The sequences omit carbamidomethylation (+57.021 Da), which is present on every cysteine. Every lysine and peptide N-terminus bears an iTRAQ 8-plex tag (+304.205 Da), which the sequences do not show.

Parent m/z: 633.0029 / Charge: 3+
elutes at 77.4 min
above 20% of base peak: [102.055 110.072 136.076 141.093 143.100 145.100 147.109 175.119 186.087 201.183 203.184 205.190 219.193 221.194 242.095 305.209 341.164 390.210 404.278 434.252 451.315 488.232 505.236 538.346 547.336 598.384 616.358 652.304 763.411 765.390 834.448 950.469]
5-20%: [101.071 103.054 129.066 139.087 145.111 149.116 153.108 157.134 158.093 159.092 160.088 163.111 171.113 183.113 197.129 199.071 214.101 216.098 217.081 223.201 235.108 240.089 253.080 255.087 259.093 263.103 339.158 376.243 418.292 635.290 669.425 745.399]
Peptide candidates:
#1 ELSEALGQIFDSQR, secure
Modifications: only the fixed ones | Elemental formula: C75[13C]7H133N22[15N]O28 | Theoretical neutral mass: 1895.9896 Da | Explained intensity: 38% | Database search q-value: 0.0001 | Organism: Homo sapiens
Annotated peaks: y1 (175.119), y3 (390.210), y4 (505.236), y5 (652.304), y6 (765.390), y8 (950.469), b1 (434.252), b2 (547.336), b4 (763.411), b5 (834.448), y1-NH3 (158.093), b3-H2O (616.358), b4-H2O (745.399), imm(Q) (101.071), imm(E) (102.055)

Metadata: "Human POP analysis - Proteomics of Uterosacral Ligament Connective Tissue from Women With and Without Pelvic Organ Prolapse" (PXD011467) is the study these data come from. The sample material stems from Homo sapiens. Conditions of this sample: material: uterosacral ligament connective tissue. Proteins were subjected to digestion with trypsin. Spectra from Q Exactive.